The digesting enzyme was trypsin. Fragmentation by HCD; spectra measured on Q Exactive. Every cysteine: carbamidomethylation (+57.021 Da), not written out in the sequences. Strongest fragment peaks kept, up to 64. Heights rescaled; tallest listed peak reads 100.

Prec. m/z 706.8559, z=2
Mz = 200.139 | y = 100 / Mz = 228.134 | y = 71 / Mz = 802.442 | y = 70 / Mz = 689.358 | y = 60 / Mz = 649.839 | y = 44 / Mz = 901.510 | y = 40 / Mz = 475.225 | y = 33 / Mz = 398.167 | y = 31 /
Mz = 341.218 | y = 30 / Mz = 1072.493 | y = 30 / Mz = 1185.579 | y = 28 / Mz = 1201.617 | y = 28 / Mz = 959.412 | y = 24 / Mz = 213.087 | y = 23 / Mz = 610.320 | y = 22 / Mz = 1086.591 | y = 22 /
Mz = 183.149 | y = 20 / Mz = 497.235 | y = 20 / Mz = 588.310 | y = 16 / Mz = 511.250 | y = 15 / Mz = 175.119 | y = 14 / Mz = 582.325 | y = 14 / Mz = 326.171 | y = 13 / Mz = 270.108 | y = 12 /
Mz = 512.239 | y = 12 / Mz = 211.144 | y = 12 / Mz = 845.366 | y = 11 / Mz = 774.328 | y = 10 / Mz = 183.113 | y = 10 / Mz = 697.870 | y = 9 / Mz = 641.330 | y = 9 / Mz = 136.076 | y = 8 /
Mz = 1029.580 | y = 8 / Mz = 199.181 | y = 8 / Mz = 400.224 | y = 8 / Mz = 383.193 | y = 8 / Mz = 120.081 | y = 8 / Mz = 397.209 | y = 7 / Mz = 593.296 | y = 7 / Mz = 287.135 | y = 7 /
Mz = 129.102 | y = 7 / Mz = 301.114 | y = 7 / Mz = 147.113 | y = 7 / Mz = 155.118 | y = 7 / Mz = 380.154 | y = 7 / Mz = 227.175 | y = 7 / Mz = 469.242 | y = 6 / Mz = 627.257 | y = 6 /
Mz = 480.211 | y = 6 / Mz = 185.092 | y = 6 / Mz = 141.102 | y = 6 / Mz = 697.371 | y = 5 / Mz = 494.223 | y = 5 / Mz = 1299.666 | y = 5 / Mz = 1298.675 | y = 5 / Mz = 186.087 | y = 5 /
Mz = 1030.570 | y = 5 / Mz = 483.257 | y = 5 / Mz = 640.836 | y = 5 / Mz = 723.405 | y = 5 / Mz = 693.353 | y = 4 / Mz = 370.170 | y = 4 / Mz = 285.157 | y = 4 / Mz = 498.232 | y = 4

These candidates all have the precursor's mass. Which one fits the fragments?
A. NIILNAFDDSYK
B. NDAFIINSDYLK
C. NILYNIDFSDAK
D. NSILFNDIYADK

A, namely NIILNAFDDSYK. Matching b and y ions: 15 for A, 4 for B, 8 for C and 4 for D.

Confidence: 0.99
Ion assignments: F immonium = 120.081, y1-18 = 129.102, Y immonium = 136.076, y1 = 147.113, int. NA = 186.087, int. II-28 = 199.181, a2 = 200.139, int. II = 227.175, b2 = 228.134, b3 = 341.218, y3 = 397.209, y8(2+) = 480.211, y4-18 = 494.223, y4 = 512.239, y10(2+) = 593.296, y5 = 627.257, y11-18(2+) = 640.836, y11-17(2+) = 641.330, y11(2+) = 649.839, y6 = 774.328, y7 = 845.366, y8 = 959.412, y9 = 1072.493, y10 = 1185.579, y11 = 1298.675